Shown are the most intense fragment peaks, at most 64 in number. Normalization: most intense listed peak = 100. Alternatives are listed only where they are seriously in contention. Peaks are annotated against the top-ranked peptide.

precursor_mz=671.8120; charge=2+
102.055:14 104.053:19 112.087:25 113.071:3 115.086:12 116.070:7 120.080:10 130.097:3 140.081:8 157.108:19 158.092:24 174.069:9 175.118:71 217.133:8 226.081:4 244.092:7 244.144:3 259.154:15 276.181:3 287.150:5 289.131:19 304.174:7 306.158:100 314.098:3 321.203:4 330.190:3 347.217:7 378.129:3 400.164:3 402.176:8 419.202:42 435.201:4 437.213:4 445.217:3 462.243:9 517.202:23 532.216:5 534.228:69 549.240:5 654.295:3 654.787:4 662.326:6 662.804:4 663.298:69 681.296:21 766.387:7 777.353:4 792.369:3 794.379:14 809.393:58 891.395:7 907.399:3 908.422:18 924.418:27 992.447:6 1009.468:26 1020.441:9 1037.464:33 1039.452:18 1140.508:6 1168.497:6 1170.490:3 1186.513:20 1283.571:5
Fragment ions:
102.06 Imm-E
104.05 Imm-M
112.09 Imm-R-NH3
120.08 Imm-F
157.11 y1-H2O
158.09 y1-NH3
175.12 y1
226.08 int. NE-H2O
244.09 int. NE
276.18 a2
287.15 b2-NH3
289.13 y2-NH3
304.17 b2
306.16 y2
378.13 int. FDD
402.18 b3-NH3
419.20 b3
435.20 y3
517.20 b4-NH3
532.22 y4-NH3
534.23 b4
549.24 y4
662.33 y5
662.80 prec-H2O(2+)
663.30 prec-NH3(2+)
681.30 b5
766.39 a6
777.35 b6-NH3
792.37 y6-NH3
794.38 b6
809.39 y6
891.40 b7-NH3
907.40 y7-NH3
908.42 b7
924.42 y7
1009.47 a8
1020.44 b8-NH3
1037.46 b8
1039.45 y8
1140.51 a9
1168.50 b9
1186.51 y9
Proposed peptides:
#1 RFDDFLNEMR - near certain
Modified residues: none; Elemental formula: C58H87N17O18S; Precursor error: -3.1 ppm; Backbone bonds with an ion: 9 of 9; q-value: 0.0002; Protein: Putative dCTP deaminase (NITMOv2_3786, A0A0K2GHR9); Species: Nitrospira moscoviensis; Observed mass: 1341.609 Da

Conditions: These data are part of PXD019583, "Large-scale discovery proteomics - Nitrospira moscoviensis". Species of origin: Nitrospira moscoviensis. Sample conditions: run type: fraction series; strain: M-1; genome: NZ_CP011801.1; material: cells; medium: NOB mineral salts medium with nitrite; setting: membrane bioreactor, steady state; extract: soluble protein fraction, high pH reversed-phase fractionated; fraction: high pH fraction 5. Cleavage enzyme: trypsin. Measured on Q Exactive.